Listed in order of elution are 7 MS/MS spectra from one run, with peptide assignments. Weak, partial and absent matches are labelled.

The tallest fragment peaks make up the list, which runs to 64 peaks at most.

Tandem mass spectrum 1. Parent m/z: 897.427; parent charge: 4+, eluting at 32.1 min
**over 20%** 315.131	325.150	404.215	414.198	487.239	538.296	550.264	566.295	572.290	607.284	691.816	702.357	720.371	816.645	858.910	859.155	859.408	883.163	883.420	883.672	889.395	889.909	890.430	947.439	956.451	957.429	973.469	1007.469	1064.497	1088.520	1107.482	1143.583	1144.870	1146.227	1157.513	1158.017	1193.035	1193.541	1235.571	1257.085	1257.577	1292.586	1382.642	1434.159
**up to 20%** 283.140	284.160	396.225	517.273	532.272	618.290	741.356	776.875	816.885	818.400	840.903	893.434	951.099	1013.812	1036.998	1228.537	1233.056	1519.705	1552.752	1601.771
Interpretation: GPP(+15.99)GPQGLP(+15.99)GLAGAAGEP(+15.99)GRDGNP(+15.99)GSDGLP(+15.99)GRDGAP(+15.99)GSK
Posterior probability: 0.35
Identified fragments: 956.451 y31^3+; 1434.159 y31^2+; 1144.870 y37^3+; 973.469 y10; 883.672 y38^4+ 2nd isotope; 720.371 b8; 1158.017 y24^2+ isotope; 1257.577 y27^2+ isotope; 1143.583 y12; 572.290 y12^2+; 566.295 int. P(+15.99)GPQGL; 404.215 y4; 859.408 y37^4+ 2nd isotope; 1193.541 y25^2+ isotope; 859.155 y37^4+ isotope; 550.264 b6; 702.357 b8-H2O; 487.239 y10^2+; 1064.497 y22^2+; 1257.085 y27^2+; 858.910 y37^4+; 883.163 y38^4+; 1292.586 y28^2+; 325.150 b4; 883.420 y38^4+ isotope; 890.430 b10; 1193.035 y25^2+; 1157.513 y24^2+; 607.284 b7; 893.434 b20^2+; 532.272 y6; 284.160 int. GLP(+15.99); 283.140 int. GPQ; 396.225 int. PQGL; 1519.705 b33-NH3^2+; 1228.537 y26^2+

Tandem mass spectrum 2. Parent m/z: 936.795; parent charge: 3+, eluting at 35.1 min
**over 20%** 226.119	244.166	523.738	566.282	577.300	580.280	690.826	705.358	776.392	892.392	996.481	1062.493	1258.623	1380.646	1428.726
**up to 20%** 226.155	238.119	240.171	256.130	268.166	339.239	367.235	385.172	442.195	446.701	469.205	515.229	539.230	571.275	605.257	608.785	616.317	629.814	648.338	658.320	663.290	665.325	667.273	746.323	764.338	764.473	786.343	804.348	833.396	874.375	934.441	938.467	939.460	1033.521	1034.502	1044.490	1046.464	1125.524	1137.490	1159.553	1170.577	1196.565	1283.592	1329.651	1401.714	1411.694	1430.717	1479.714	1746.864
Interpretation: GLPQGADGHTQPGLVPSAEGYAGAP(+15.99)GYPK
Posterior probability: 0.70
Identified fragments: 1380.646 y14; 577.300 y5; 244.166 y2; 1428.726 b15; 996.481 y10; 580.280 b12^2+; 690.826 y14^2+; 705.358 y7; 776.392 y8; 1062.493 b11; 226.119 int. PQ; 268.166 b3; 1159.553 b12; 1283.592 y13; 1329.651 b14; 1196.565 y12; 385.172 int. PSAE; 1125.524 y11; 648.338 y6; 934.441 b10; 939.460 y9; 367.235 int. PGLV; 238.119 int. PSA-H2O; 469.205 int. PQGAD; 256.130 int. PSA; 1044.490 b11-H2O; 608.785 b13^2+; 571.275 b12-H2O^2+; 605.257 int. PSAEGY; 240.171 a3; 1411.694 b15-NH3; 226.155 y2-H2O; 442.195 int. PSAEG; 1479.714 y15; 833.396 b9; 1034.502 a11; 1746.864 y18

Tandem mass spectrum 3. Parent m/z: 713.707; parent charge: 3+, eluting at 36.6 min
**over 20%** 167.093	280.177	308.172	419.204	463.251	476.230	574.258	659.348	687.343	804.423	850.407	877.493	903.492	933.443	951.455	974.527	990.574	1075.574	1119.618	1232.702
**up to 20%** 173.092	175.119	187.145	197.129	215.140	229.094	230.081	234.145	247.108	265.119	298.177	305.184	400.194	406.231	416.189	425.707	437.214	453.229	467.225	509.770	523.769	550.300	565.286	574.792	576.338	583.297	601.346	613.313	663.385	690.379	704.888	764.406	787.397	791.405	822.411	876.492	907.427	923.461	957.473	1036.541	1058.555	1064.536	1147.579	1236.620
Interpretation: (+57.02)-RSDTGLYTITAVNNLGTASK
Posterior probability: 0.55
Other possibilities: RSD(+57.02)TGLYTITAVNNLGTASK (0.05)
The site of the modification is ambiguous.
Identified fragments, taking the likeliest candidate: 687.343 b6; 850.407 b7; 933.443 b8-H2O; 951.455 b8; 1075.574 y11; 804.423 y8; 903.492 y9; 574.258 b5; 463.251 y5; 974.527 y10; 476.230 b8^2+; 659.348 b12-H2O^2+; 467.225 b8-H2O^2+; 822.411 a7; 690.379 y7; 247.108 int. YT-H2O; 234.145 y2; 576.338 y6; 187.145 int. TI-CO; 923.461 a8; 1036.541 a9; 1064.536 b9; 583.297 b10^2+; 416.189 b3; 406.231 y4; 215.140 int. TI; 305.184 y3; 1058.555 y11-NH3; 523.769 b9-H2O^2+; 425.707 b7^2+; 265.119 int. YT; 1236.620 b11; 787.397 y8-NH3; 197.129 int. TI-H2O; 229.094 int. NN; 173.092 int. TA; 1147.579 b10-H2O

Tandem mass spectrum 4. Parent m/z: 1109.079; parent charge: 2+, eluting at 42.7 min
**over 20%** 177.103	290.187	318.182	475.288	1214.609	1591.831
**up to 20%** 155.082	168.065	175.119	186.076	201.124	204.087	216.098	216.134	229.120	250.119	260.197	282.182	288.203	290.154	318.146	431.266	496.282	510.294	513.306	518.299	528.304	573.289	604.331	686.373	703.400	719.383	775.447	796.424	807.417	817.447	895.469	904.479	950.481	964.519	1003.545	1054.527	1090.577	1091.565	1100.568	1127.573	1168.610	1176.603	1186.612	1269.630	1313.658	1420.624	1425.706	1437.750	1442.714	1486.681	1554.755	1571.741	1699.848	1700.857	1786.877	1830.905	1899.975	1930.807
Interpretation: (+57.02)-FLISKEEVSYFNVESQLK
Posterior probability: 0.70
Identified fragments: 290.187 a2; 318.182 b2; 177.103 a1; 1214.609 y10; 475.288 y4; 431.266 b3; 1786.877 y15; 1571.741 y13; 1442.714 y12; 604.331 y5; 1313.658 y11; 817.447 y7; 1899.975 y16; 904.479 b7; 964.519 y8; 775.447 b6; 1127.573 y9; 1090.577 b9; 703.400 y6; 1003.545 b8; 518.299 b4; 1700.857 y14 isotope; 1100.568 prec-NH3^2+; 1699.848 y14; 260.197 y2; 201.124 int. IS; 1554.755 y13-NH3; 950.481 y16^2+; 807.417 b13^2+; 686.373 y6-NH3; 216.134 int. SK; 229.120 int. EV; 1425.706 y12-NH3; 216.098 int. SQ

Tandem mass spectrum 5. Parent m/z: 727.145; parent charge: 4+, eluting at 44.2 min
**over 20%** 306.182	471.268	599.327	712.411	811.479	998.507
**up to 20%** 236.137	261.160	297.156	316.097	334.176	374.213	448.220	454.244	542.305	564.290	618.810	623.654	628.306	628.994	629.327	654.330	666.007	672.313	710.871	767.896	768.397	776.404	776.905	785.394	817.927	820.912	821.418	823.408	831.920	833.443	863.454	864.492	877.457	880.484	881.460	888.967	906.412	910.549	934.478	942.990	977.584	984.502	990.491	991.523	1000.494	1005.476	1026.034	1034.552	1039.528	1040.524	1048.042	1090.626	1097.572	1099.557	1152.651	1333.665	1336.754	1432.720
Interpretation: (+57.02)-YLNSFSHVGTGIVHAINQVVLGAPAGAR
Posterior probability: 0.55
Identified fragments: 599.327 y7; 712.411 y8; 471.268 y5; 811.479 y9; 306.182 a2; 998.507 b18^2+; 1048.042 b19^2+; 821.418 b15^2+ isotope; 934.478 b17^2+; 236.137 y5^2+; 542.305 y6; 785.394 b14^2+; 334.176 b2; 820.912 b15^2+; 454.244 y5-NH3; 1432.720 b13; 910.549 y10; 877.457 b16^2+; 1005.476 b8; 1152.651 y12; 666.007 b18^3+; 374.213 y4; 1333.665 b12; 297.156 int. GAPA; 1097.572 b20^2+; 1039.528 b19-NH3^2+; 906.412 b7; 448.220 b3

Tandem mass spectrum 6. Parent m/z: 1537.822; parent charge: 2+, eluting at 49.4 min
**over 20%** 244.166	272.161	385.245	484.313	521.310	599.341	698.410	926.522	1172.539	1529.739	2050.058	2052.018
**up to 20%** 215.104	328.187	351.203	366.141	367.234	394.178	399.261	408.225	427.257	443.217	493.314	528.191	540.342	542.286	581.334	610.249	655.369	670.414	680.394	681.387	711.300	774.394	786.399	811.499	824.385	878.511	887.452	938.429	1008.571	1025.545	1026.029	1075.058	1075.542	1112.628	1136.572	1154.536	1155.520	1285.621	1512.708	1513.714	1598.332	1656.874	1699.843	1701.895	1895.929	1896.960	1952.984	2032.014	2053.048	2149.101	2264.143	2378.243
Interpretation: (+57.02)-TIIVDVLDVPGPVGIPFLPHNLTTDSC(+57.02)K
Posterior probability: 0.75
Identified fragments: 599.341 b5; 2050.058 y19; 385.245 b3; 1529.739 y13; 272.161 b2; 1172.539 y10; 698.410 b6; 244.166 a2; 484.313 b4; 926.522 b8; 521.310 int. PGPVGI; 811.499 b7; 1699.843 y15; 938.429 y8; 328.187 int. IVD; 1285.621 y11; 670.414 a6; 408.225 int. PGPVG; 427.257 int. IVDV; 711.300 y6; 2149.101 y20; 394.178 y3; 680.394 b6-H2O; 610.249 y5; 351.203 int. VPGP; 2032.014 y19-H2O; 1952.984 y18; 1075.058 y20^2+; 824.385 y7; 443.217 int. DVLD; 1154.536 y10-H2O; 1155.520 y10-NH3; 1513.714 y13-NH3 isotope; 581.334 b5-H2O; 2264.143 y21; 1512.708 y13-NH3; 367.234 b3-H2O; 215.104 int. VD

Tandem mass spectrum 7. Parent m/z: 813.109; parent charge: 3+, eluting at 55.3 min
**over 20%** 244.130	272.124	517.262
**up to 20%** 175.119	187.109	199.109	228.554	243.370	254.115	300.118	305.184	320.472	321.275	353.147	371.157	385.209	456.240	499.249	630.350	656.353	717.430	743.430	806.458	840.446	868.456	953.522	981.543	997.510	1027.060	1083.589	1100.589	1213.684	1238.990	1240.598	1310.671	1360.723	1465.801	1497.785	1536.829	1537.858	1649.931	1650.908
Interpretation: (+57.02)-DVLATNGVIHFIDELLIPDSAK
Posterior probability: 0.70
Identified fragments: 244.130 a2; 517.262 y5; 272.124 b2; 305.184 y3; 385.209 b3; 630.350 y6; 1083.589 y20^2+; 1360.723 y12; 1497.785 y13; 300.118 int. PDS; 1027.060 y19^2+; 743.430 y7; 1213.684 y11; 499.249 y5-H2O; 371.157 int. PDSA; 1100.589 y10; 254.115 b2-H2O; 456.240 b4

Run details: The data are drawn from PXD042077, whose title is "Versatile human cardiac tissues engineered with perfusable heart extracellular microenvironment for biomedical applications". Sample organism: Sus scrofa domesticus. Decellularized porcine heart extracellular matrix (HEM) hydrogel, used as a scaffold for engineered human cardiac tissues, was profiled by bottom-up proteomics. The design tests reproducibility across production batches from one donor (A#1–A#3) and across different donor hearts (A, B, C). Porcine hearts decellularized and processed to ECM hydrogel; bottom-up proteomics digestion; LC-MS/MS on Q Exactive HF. Conditions of this sample: material: decellularized heart extracellular matrix hydrogel. Proteolytic enzyme: trypsin. The peptide ions were fragmented by HCD; the mass spectrometer was Q Exactive HF.